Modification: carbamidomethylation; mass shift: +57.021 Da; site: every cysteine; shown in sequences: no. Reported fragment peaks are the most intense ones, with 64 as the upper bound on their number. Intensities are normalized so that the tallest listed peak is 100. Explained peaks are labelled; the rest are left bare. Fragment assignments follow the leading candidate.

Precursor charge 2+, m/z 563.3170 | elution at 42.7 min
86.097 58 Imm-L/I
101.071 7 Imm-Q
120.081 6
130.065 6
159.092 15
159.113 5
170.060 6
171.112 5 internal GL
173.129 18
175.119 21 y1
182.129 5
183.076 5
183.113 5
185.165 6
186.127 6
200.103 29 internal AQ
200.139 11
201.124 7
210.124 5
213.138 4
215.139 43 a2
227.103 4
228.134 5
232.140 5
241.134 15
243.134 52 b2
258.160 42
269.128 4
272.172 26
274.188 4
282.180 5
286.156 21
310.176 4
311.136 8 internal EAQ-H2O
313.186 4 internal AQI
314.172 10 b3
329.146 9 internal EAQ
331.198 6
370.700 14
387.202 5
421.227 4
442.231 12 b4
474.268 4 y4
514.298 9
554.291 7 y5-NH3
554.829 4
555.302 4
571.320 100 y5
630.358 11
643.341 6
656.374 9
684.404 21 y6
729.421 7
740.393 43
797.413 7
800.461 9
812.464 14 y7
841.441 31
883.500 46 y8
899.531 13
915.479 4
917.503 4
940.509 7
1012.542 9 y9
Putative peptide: IEAQIPGLER (99%)
Explained intensity: 51%
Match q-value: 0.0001
Source protein: Organic hydroperoxide resistance protein (Partial) (FRAAL0026, Q0RUN0)
Position in protein: 73-82
Taxon: Frankia alni
Precursor neutral mass: 1124.619 Da
Probably mixed in: QVVAVLEAAAR/2 at m/z 563.83, with b2 228.134, y6 630.358, y7 729.421, y8 800.461, y9 899.531

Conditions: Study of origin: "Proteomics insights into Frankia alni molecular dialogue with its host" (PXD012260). The sample comes from Frankia alni ACN14a. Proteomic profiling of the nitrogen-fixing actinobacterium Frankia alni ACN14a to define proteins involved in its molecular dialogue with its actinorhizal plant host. Experimental condition: strain: ACN14a. For digestion, trypsin was used. Mass spectrometer: Q Exactive.